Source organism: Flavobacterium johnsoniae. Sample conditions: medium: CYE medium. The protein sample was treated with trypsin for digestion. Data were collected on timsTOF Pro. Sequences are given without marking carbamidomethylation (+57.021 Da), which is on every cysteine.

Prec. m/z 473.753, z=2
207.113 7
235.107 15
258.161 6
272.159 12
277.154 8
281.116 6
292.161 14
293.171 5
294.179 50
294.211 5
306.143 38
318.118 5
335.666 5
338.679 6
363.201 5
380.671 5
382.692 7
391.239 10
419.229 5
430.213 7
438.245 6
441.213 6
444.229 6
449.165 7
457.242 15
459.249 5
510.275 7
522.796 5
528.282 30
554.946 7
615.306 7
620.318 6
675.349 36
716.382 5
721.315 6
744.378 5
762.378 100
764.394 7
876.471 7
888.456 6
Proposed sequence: ALSFAYKF [0.99]
Formula: C48H67N9O11
Monoisotopic mass: 945.4960 Da
Bonds covered: 5 of 7
Source protein: Outer membrane protein beta-barrel domain-containing protein (Fjoh_0125, A5FNR0)
Residues: 187-194
Termini: one end was not made by the enzyme
Order taken from the database: A1-L2, K7-F8
Explained peaks:
ion	m/z
y_2 +KF	294.179
y_3 +Y	457.242
y_4 +A	528.282
y_5 +F	675.349
y_6 +S	762.378
b_3 +ALS	272.159
b_4 +F	419.229
y_2-NH3	277.154
y_6-H2O	744.378
b_7-NH3	764.394
int SF-CO	207.113
int SF	235.107
int SFA	306.143
int AYK	363.201